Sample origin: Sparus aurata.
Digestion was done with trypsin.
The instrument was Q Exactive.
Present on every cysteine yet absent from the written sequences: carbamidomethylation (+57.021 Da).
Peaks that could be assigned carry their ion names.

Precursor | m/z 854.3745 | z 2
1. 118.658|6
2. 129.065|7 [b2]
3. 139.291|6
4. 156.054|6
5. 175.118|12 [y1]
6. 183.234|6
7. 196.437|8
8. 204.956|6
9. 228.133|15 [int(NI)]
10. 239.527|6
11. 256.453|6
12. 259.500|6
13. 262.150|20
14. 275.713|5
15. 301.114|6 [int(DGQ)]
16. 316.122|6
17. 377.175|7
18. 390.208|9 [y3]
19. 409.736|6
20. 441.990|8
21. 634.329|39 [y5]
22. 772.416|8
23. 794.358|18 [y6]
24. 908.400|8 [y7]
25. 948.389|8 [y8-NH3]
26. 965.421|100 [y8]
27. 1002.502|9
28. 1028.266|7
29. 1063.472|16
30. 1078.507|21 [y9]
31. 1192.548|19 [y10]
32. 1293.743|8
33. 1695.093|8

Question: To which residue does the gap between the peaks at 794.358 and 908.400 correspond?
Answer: Here the gap is 114.042, a match for asparagine (N) with its residue mass of 114.043.

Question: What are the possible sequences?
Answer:
#1 AGSDGQNIGNCPFSQR, 0.90

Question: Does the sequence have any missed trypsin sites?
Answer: No.

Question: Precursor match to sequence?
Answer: Theoretical m/z = 854.3788, thus error = -5.1 ppm.

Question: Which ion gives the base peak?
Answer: Peak at m/z 965.421, assigned y8: the last 8 residues (GNCPFSQR), charge 1+.